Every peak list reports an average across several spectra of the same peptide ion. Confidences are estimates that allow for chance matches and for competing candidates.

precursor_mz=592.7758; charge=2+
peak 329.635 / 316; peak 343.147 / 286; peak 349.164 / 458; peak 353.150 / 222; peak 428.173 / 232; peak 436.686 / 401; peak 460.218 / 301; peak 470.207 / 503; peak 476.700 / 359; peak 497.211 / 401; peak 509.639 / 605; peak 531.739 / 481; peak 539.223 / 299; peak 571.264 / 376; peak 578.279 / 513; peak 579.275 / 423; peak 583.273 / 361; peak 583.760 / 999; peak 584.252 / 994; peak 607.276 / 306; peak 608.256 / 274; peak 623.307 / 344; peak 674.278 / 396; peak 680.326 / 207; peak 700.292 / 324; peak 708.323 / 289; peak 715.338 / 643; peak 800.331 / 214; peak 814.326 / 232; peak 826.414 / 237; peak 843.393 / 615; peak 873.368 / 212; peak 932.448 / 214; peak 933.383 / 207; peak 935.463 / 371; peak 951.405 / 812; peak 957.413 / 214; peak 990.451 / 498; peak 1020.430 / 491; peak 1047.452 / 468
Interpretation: HGFQHTQDSK
Estimated confidence: 99%
Cleavages seen: 8 of 9
Residues whose order the peaks leave open: S9-K10
Peaks accounted for: 349.164 -> y3 | 578.279 -> y5 | 715.338 -> y6 | 843.393 -> y7 | 990.451 -> y8 | 1047.452 -> y9 | 470.207 -> b4 | 607.276 -> b5 | 708.323 -> b6 | 951.405 -> b8 | 460.218 -> y4-NH3 | 933.383 -> b8-H2O | 1020.430 -> b9-H2O | 579.275 -> a5 | 680.326 -> a6 | 583.760 -> p-H2O++ | 584.252 -> p-NH3++

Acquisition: The sample is from Zea mays. The spectra were recorded with CID fragmentation.